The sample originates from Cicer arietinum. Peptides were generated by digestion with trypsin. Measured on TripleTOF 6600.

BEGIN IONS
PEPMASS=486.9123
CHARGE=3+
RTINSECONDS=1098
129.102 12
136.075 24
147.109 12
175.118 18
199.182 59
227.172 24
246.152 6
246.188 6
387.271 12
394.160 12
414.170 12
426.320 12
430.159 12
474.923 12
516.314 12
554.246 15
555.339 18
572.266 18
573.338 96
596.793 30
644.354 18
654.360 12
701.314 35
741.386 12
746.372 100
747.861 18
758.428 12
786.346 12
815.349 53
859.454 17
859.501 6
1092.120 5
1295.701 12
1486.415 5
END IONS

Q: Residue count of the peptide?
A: The peptide is 13 residues long.

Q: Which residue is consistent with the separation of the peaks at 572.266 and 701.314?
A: Gap: 129.048 | Match: glutamate (E) | Residue mass: 129.043

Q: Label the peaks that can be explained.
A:
m/z 175.118: y1
m/z 387.271: y3
m/z 516.314: y4
m/z 573.338: y5
m/z 758.428: y7
m/z 572.266: b5
m/z 701.314: b6
m/z 815.349: b7
m/z 741.386: y7-NH3
m/z 430.159: int. DAEN

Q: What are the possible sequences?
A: KQEDAENAGEVLR - 99%

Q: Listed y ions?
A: y1, y3, y4, y5 and y7.